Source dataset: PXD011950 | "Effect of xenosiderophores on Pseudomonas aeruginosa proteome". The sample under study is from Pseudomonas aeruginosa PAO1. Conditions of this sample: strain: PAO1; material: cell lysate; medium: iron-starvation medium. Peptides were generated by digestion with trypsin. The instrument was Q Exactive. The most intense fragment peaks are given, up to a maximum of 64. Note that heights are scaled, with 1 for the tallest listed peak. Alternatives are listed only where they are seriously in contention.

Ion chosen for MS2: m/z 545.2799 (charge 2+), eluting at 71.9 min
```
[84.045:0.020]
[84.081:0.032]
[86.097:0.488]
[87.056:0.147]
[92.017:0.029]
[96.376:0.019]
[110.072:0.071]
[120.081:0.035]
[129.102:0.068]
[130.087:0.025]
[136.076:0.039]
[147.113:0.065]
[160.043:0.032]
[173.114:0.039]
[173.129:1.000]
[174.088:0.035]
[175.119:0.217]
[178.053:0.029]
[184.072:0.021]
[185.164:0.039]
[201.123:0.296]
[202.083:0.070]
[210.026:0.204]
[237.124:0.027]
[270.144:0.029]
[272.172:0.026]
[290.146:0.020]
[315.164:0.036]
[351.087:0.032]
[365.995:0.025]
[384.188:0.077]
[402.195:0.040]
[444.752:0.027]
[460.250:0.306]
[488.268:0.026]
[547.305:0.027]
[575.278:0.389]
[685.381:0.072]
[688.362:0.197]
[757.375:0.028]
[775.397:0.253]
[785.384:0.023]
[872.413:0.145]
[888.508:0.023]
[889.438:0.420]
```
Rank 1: SLNSIDGLDR
Probability correct: 50%
Competing matches: SLNSIDGIDR (50%)
Peak assignments (top candidate):
175.12: y1
290.15: y2
460.25: y4
575.28: y5
688.36: y6
775.40: y7
889.44: y8
201.12: b2
315.16: b3
402.20: b4
757.38: y7-H2O
872.41: y8-NH3
384.19: b4-H2O
173.13: a2
174.09: internal NS-CO
184.07: internal NS-H2O
202.08: internal NS
86.10: immonium L/I
87.06: immonium N